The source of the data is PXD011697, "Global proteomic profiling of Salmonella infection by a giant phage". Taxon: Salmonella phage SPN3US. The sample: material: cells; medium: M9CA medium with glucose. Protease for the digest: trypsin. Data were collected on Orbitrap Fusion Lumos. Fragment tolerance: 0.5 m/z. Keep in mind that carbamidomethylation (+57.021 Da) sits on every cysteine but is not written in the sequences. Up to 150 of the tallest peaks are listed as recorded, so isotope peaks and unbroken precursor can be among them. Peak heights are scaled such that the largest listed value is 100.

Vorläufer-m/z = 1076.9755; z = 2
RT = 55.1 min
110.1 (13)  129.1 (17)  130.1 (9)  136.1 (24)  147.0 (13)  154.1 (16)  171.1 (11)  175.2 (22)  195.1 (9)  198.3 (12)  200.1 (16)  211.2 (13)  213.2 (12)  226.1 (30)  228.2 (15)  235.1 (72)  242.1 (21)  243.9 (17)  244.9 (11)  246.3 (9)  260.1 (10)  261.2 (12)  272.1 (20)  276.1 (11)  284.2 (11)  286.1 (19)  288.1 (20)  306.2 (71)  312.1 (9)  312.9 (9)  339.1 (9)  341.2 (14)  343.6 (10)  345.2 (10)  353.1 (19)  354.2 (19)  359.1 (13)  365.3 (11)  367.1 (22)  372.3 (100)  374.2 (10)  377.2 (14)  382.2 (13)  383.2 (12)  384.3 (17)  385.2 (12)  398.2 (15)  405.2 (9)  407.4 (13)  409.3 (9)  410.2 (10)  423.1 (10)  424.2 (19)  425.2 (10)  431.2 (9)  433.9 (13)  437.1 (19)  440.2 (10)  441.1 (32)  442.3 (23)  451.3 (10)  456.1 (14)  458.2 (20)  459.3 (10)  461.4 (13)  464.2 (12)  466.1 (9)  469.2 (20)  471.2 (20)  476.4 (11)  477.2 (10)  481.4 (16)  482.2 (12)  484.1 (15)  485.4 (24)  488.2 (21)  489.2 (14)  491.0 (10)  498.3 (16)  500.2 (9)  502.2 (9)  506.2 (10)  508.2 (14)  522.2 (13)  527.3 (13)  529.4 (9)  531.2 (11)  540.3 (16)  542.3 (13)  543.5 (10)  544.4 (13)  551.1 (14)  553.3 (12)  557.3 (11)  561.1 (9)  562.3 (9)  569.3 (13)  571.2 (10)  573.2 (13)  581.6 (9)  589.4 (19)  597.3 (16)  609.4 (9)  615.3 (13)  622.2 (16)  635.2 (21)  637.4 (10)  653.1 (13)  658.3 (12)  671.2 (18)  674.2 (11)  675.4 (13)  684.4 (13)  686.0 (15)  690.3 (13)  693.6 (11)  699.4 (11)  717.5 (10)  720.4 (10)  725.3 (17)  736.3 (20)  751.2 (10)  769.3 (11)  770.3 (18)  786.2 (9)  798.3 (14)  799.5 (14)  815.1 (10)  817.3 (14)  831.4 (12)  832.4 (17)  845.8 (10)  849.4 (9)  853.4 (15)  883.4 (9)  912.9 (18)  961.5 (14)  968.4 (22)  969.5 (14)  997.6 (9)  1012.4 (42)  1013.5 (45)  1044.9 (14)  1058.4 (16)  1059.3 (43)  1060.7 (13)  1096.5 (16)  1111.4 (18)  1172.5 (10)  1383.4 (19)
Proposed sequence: SM[Oxidation]AYSDVTWQDCAHLPQK [very strong]
Modified residues: oxidation on M2 | Chemical formula: C92H137N25O31S2 | Explained intensity: 23% | Backbone bonds with an ion: 10 of 17 | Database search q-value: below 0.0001 | Protein's organism: Salmonella phage
Assignments: immonium H = 110.1, immonium Y = 136.1, b2 = 235.1, b3-18 = 288.1, b3 = 306.2, y3-18 = 354.2, y3 = 372.3, a4 = 441.1, b4-18 = 451.3, b4 = 469.2, y4 = 485.4, b6 = 671.2, y6-18 = 675.4, y6 = 693.6, b7 = 770.3, b8-18 or y7 = 853.4, y8 = 968.4, y8 iso1 = 969.5, y9 = 1096.5